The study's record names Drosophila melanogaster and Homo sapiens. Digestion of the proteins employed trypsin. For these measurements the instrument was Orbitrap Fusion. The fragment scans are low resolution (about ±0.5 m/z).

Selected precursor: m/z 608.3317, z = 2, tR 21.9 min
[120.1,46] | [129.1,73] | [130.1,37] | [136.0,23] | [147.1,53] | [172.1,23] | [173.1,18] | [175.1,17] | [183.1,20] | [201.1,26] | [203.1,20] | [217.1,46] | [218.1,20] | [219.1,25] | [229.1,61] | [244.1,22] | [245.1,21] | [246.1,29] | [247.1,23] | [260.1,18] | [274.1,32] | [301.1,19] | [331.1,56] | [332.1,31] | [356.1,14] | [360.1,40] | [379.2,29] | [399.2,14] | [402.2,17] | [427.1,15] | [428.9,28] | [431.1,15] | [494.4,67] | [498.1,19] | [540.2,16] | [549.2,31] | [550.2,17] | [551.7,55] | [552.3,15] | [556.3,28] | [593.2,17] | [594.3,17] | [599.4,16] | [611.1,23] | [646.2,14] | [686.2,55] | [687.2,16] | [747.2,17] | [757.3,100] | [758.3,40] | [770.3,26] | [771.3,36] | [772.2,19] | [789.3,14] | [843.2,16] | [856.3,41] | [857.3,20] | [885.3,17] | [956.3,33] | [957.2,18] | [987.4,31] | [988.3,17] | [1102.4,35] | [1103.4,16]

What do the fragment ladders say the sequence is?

For precursor m/z 608.3317 and charge 2+: neutral mass 1214.649 Da.

Stepping through the y ions from the C-terminus, beginning from water plus a proton (19.018):
y1 147.1: +128.1 = K/Q
y2 260.1: +113.0 = L/I
y3 331.1: +71.0 = A
y4 402.2: +71.1 = A
y5 549.2: +147.0 = F
y6 686.2: +137.0 = H
y7 757.3: +71.1 = A
y8 856.3: +99.0 = V
y9 987.4: +131.1 = M
y10 1102.4: +115.0 = D
Between the last y ion and the whole peptide (MH+): 113.3 = L/I

b ladder as read from the N-terminus, with a proton (1.007) as the base:
b2 229.1: +228.1 = a mass that would fit D + L/I, or E + V, or M + P, or N + N
b3 360.1: +131.0 = M
b(n) 885.3: +525.2 = a gap that this step does not resolve
b(n) 956.3: +71.0 = A
Gap between the last b ion and the whole peptide (MH+, less water): 241.3 = a mass that would fit K/Q + L/I

Sequence matched: IDMVAHFAALK (theoretical mass 1214.648 Da). Note that the steps do not separate L from I or K from Q.

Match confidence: confident, 99%
Ion assignments: 120.1 = immonium F, 147.1 = y1, 201.1 = a2, 229.1 = b2, 260.1 = y2, 331.1 = y3, 360.1 = b3, 379.2 = y7 2+, 402.2 = y4, 428.9 = y8 2+, 431.1 = a4, 494.4 = y9 2+, 549.2 = y5, 551.7 = y10 2+, 599.4 = precursor-H2O 2+, 686.2 = y6, 687.2 = y6 isotope, 757.3 = y7, 758.3 = y7 isotope, 856.3 = y8, 857.3 = y8 isotope, 885.3 = b8, 956.3 = b9, 957.2 = b9 isotope, 987.4 = y9, 988.3 = y9 isotope, 1102.4 = y10, 1103.4 = y10 isotope